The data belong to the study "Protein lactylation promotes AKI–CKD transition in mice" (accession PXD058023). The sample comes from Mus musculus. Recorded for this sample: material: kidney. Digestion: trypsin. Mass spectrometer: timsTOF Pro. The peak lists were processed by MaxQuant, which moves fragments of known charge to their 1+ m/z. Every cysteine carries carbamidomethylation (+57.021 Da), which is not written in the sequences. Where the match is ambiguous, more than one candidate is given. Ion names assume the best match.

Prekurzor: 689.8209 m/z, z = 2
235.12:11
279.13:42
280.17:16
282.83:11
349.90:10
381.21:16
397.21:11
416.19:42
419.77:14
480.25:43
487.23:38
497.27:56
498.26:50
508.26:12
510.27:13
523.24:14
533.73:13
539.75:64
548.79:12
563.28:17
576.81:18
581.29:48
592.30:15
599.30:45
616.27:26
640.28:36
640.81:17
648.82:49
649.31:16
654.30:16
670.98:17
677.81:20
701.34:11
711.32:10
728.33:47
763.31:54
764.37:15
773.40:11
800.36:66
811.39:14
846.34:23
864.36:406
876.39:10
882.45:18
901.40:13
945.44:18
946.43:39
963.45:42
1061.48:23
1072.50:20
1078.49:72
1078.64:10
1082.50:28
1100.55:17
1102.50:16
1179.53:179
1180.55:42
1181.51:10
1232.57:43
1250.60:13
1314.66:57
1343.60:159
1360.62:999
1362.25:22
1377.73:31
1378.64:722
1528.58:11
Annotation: y2 (279.13); y3 (416.19); y4 (487.23); b4-H2O (497.27); b4-NH3 (498.26); y8++ (539.75); b5-NH3 (599.30); y5 (616.27); y6 (763.31); y7-CH4SO (800.36); y7-H2O (846.34); y7 (864.36); b8-H2O (945.44); b8-NH3 (946.43); b8 (963.45); y8 (1078.49); b9-H2O (1082.50); y9 (1179.53); y10-H2O (1232.57); precursor (1378.64)
Peptide matches:
1) QATK[+86.0368]TM[+15.9949]EAHPY | fairly confident
Error: +2.7 ppm
Explained intensity: 50%
Bonds covered: 8 of 10
Organism: Mus musculus
Cleavage: one end was not made by the enzyme